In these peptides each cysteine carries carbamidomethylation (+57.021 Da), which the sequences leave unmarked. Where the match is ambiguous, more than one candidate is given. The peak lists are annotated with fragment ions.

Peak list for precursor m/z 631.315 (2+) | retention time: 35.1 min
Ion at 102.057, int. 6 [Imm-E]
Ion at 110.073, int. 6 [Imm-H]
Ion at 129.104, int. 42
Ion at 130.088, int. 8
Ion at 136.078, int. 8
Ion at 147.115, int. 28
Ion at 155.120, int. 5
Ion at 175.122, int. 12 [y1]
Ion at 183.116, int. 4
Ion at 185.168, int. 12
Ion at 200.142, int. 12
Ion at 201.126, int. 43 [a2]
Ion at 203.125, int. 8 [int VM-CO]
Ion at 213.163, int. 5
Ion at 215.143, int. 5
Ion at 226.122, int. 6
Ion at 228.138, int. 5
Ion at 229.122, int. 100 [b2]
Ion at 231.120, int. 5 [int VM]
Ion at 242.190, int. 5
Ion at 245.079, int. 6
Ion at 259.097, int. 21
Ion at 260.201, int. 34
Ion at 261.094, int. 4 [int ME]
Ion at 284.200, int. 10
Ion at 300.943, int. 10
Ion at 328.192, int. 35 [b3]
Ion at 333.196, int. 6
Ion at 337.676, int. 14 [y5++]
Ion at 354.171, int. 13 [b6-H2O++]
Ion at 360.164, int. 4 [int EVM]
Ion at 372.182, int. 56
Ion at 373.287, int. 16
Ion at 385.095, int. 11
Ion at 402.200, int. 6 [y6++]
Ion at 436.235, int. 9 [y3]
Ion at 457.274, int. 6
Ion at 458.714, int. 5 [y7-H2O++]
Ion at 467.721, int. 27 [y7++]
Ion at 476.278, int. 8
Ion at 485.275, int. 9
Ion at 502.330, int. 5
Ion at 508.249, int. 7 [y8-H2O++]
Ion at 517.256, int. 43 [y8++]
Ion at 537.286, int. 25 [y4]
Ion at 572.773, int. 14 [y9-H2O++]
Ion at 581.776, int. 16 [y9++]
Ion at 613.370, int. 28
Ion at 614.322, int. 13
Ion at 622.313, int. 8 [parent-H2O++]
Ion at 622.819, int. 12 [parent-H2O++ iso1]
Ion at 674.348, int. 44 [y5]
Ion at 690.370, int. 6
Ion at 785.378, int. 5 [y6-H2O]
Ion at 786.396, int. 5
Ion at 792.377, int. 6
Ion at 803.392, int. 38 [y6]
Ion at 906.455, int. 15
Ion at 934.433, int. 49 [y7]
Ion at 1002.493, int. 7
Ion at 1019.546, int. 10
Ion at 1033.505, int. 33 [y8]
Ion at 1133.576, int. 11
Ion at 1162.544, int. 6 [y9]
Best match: VEVMEHTNFR - 0.99
Intensity explained: 58%; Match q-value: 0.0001; Taxon: Brochothrix thermosphacta; Observed mass: 1260.615 Da; Order not fixed by the main ion series: N8-F9
Likely also present: KNITDVDSEIK (2+, m/z 631.35): y1 at 147.115, y2 at 260.201, y4 at 476.278, y8 at 906.455, b9 at 1002.493, y9 at 1019.546

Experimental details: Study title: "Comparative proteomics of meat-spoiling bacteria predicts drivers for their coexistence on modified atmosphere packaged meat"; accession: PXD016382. Conditions of this sample: material: bacterial cells; medium: meat simulation medium; time: exponential growth phase. Cleavage enzyme: trypsin. Measured on Q Exactive HF-X (HCD).